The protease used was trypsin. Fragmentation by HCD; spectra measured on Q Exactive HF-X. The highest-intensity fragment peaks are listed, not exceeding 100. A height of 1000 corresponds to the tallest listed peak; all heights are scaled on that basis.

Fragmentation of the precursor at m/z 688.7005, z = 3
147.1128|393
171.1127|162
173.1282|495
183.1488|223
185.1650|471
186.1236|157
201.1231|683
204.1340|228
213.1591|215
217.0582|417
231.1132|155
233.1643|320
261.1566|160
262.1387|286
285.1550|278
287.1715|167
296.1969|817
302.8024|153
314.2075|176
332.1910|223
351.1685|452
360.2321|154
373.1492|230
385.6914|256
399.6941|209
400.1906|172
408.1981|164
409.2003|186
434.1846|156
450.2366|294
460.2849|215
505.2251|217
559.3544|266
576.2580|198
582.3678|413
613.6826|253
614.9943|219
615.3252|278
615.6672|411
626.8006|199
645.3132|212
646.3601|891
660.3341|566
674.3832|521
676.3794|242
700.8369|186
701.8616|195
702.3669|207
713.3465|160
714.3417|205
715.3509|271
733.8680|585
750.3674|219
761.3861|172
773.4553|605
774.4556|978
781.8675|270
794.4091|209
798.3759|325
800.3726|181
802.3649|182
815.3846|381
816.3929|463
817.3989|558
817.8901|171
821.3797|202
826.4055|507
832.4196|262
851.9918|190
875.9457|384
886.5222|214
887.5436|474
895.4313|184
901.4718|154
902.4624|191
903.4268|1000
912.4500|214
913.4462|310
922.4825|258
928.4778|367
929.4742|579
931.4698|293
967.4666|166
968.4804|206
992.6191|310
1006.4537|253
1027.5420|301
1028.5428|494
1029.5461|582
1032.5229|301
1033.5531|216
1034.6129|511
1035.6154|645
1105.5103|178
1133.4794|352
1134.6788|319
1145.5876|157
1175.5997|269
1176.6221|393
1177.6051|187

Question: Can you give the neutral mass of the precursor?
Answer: It comes to 2063.080 Da, via (m/z − 1.00728) × 3.

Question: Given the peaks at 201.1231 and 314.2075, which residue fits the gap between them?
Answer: The match is leucine or isoleucine (L/I): gap 113.0844, residue mass 113.0841.

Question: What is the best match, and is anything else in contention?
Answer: LSLVANPSHLEAADPVVM(ox)GK (prob. 0.99)

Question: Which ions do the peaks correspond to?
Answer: 147.1128 y_1, 204.1340 y_2, 351.1685 y_3, 450.2366 y_4, 646.3601 y_6, 761.3861 y_7, 832.4196 y_8, 1145.5876 y_11, 733.8680 y_14++, 826.4055 y_16++, 875.9457 y_17++, 201.1231 b_2, 314.2075 b_3, 186.1236 y_2-H2O, 287.1715 y_3-CH4SO, 408.1981 y_8-NH3++, 794.4091 y_16-CH4SO++, 817.3989 y_16-H2O++, 817.8901 y_16-NH3++, 296.1969 b_3-H2O, 173.1282 a_2, 285.1550 int(VAN)

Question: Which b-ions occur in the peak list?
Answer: b2 and b3.

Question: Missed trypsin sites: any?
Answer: No, none.